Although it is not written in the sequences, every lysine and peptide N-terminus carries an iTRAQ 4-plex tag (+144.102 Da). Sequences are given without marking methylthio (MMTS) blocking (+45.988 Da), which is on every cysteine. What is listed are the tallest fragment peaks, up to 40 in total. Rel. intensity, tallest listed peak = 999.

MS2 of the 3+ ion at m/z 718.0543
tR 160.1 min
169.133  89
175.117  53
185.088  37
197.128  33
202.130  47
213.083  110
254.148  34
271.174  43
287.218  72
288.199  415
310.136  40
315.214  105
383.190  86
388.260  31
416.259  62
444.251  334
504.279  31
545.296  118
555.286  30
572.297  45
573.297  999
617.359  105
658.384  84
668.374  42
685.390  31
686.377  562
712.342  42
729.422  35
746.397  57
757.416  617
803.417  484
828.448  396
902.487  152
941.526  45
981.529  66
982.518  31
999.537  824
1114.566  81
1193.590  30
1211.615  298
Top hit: GLEEIAALPDPVGEITDLR
Conf.: very strong
Lower-ranked matches: nothing close
Chemical formula: C92[13C]3H158N23[15N]O32; Error: -6.2 ppm; Explained intensity: 97%; Protein match: Gamma-glutamyl phosphate reductase (proA, A0A2W1KJN2); Residues: 84-102; Species: Acidithiobacillus ferrooxidans; Precursor neutral mass: 2151.141 Da
Peaks accounted for:
169.133  89 int PV-CO
175.117  53 y1
185.088  37 n/a
197.128  33 int PV
202.130  47 b1
213.083  110 int PD
254.148  34 int PVG
271.174  43 y2-NH3
287.218  72 a2
288.199  415 y2
310.136  40 int PDP
315.214  105 b2
383.190  86 int PVGE
388.260  31 n/a
416.259  62 a3
444.251  334 b3
504.279  31 y4
545.296  118 a4
555.286  30 b4-H2O
572.297  45 n/a
573.297  999 b4
617.359  105 y5
658.384  84 a5
668.374  42 b5-H2O
685.390  31 n/a
686.377  562 b5
712.342  42 n/a
729.422  35 a6
746.397  57 y6
757.416  617 b6
803.417  484 y7
828.448  396 b7
902.487  152 y8
941.526  45 b8
981.529  66 y9-H2O
982.518  31 y9-NH3
999.537  824 y9
1114.566  81 y10
1193.590  30 y11-H2O
1211.615  298 y11

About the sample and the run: Source species: Acidithiobacillus ferrooxidans ATCC 53993. The proteins had been digested by trypsin. Spectra from TripleTOF 5600.